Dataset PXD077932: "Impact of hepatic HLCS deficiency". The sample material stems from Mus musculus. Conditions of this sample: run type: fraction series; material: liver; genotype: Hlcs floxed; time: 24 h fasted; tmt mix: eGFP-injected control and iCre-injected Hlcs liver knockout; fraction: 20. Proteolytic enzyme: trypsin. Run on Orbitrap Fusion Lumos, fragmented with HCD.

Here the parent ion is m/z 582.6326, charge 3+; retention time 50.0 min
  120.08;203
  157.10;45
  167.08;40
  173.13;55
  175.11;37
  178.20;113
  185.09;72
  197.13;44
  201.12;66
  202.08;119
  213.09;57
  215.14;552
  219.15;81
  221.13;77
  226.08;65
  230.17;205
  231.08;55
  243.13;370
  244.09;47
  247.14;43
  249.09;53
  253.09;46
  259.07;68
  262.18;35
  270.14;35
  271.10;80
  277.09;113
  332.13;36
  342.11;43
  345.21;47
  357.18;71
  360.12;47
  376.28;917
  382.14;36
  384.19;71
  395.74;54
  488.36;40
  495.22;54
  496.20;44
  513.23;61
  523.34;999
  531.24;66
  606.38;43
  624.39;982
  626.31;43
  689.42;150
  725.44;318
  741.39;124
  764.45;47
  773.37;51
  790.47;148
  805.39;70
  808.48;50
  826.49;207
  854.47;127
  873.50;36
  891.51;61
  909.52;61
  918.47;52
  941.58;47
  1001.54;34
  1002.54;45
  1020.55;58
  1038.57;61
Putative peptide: LENSSLEM[+15.9949]TTTFK[+229.1629], 99%
Modifications: oxidation on M8 and a TMT 6/10/11-plex tag on K13
Calculated monoisotopic mass: 1744.8756 Da
Bond coverage: 9 of 12
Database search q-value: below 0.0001
Protein match: Thymocyte nuclear protein 1 (Thyn1, Q91YJ3)
Species: Mus musculus
Order not shown by the fragments: L1-E2, L6-E7
Marked peaks: 120.08: imm F, 173.13: internal SL-CO, 201.12: internal SL, 202.08: internal NS, 215.14: a2, 226.08: internal EN-H2O, 230.17: intact tag, 231.08: internal M[+15.9949]T-H2O, 243.13: b2, 244.09: internal EN, 249.09: internal M[+15.9949]T, 259.07: internal EM[+15.9949]-H2O, 262.18: y2^2+, 277.09: internal EM[+15.9949], 357.18: b3, 376.28: y1, 513.23: b5-H2O, 523.34: y2, 531.24: b5, 606.38: y3-H2O, 624.39: y3, 626.31: b6-H2O, 725.44: y4, 773.37: b7, 808.48: y5-H2O, 826.49: y5, 909.52: y6-CH4SO, 1038.57: y7-CH4SO